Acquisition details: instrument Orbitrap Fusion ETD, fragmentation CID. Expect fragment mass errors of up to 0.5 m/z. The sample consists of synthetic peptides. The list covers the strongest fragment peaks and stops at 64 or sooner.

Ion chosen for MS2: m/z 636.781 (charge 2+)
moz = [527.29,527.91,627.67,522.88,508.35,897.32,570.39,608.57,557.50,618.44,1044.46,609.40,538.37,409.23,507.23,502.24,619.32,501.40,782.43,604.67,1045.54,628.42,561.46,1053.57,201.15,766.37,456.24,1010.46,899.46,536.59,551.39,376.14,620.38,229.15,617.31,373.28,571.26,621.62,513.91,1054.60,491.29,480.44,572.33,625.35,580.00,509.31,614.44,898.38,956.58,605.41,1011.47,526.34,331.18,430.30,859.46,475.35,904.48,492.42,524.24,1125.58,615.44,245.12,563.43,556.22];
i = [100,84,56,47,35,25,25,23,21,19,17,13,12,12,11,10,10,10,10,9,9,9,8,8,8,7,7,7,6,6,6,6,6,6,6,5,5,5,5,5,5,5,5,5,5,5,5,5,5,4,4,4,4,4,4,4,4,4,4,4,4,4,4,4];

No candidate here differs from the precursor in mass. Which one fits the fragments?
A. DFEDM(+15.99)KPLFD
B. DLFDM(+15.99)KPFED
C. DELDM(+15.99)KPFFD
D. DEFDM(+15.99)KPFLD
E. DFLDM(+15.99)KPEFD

Option B, DLFDM(+15.99)KPFED. Matched b and y ions by option: 7 for A, 11 for B, 3 for C, 8 for D and 8 for E.

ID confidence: almost certain
Peak annotations: 507.23 y4, 782.43 y6, 897.32 y7, 1044.46 y8, 522.88 y8(2+), 229.15 b2, 376.14 b3, 491.29 b4, 766.37 b6, 1010.46 b8, 245.12 y2-H2O, 617.31 y5-H2O, 618.44 y5-NH3, 201.15 a2, 570.39 b9(2+) or y9-H2O(2+), 627.67 prec-H2O(2+), 619.32 y5-NH3 13C, 898.38 y7 13C, 1011.47 b8 13C, 1045.54 y8 13C